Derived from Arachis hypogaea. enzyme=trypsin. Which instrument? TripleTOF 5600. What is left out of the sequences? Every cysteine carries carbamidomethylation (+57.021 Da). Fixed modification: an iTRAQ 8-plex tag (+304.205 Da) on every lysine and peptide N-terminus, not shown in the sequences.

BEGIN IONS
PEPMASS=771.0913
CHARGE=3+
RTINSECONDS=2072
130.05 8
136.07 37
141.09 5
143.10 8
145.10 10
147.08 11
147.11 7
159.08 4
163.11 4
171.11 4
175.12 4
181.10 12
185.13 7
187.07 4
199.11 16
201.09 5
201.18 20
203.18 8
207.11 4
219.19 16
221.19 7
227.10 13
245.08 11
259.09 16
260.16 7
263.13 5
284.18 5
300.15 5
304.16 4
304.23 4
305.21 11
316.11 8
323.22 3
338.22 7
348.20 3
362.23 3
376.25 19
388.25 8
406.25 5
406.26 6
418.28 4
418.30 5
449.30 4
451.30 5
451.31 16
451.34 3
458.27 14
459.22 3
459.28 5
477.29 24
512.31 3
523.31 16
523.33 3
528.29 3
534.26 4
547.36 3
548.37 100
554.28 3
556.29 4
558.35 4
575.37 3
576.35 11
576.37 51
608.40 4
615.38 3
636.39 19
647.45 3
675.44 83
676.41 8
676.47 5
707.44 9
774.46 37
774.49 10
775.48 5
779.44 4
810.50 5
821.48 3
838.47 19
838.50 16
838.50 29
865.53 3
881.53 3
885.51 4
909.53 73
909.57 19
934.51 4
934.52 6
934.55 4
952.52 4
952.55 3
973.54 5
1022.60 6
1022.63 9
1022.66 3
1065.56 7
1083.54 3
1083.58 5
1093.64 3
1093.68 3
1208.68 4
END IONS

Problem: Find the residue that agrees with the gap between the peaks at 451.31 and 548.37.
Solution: A gap of 97.06 fits proline (P), residue mass 97.05.

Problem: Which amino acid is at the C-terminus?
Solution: The residue is lysine (K).

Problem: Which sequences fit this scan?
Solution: TAVVYALADEAEPEPK [99%]

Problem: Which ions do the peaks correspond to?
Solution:
immonium Y	136.07
AL internal	185.13
AD internal	187.07
EA internal	201.09
DE internal	245.08
LAD internal	300.15
tag ion	305.21
ADE internal	316.11
b1	406.26
a2	449.30
y1	451.31
b2-18	459.28
b2	477.29
y2	548.37
b3-18	558.35
b3	576.37
b4	675.44
y4	774.46
a5	810.50
b5	838.50
y5-18	885.51
b6	909.53
b7	1022.63
b8	1093.64
b9	1208.68

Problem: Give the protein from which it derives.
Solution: 1,4-alpha-glucan-branching enzyme 1, chloroplastic/amyloplastic (Ahy_B06g083189, A0A444YPD7), residues 839 to 854.